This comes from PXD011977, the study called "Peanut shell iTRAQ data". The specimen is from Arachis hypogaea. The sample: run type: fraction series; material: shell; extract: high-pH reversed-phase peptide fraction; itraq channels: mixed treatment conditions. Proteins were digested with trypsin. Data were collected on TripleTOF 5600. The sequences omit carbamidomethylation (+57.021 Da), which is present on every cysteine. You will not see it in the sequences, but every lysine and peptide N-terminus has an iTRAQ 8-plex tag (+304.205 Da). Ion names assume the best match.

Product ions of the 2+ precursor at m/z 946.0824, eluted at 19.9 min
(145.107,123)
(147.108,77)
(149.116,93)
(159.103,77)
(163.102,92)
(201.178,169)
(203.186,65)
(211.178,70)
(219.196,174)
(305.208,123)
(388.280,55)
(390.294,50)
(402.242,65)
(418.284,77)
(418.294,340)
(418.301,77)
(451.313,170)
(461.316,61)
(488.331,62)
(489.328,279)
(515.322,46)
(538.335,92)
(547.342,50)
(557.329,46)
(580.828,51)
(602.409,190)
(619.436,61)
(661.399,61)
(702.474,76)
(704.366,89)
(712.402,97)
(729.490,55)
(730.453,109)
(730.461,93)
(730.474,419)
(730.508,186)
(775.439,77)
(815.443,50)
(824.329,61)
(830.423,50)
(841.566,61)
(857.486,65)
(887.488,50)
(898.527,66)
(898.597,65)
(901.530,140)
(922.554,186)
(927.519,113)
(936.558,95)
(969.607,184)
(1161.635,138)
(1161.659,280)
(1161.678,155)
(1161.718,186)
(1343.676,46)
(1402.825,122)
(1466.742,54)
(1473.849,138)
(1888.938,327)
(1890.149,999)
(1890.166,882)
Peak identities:
| m/z | ion |
|---|---|
| 451.31 | y1 |
| 712.40 | y4 |
| 922.55 | y6 |
| 1161.68 | y9 |
| 1402.83 | y11 |
| 1473.85 | y12 |
| 418.29 | b1 |
| 489.33 | b2 |
| 602.41 | b3 |
| 730.47 | b4 |
| 969.61 | b7 |
| 1161.72 | b9-H2O |
| 390.29 | a1 |
| 702.47 | a4 |
| 305.21 | cleaved tag |
Proposed sequence: LALQPAAPLSSSK
Confidence in the match: high
Competing matches: n/a
Formula: C71[13C]14H147N21[15N]2O24
Calculated monoisotopic mass: 1890.1400 Da
Cleavages seen: 7 of 12
From protein: Protein argonaute (Ahy_B03g068595, A0A445AA76)
Position in protein: 94-106
Organism: Arachis hypogaea
Precursor neutral mass: 1890.150 Da
Order taken from the database: P5-A7, P8-L9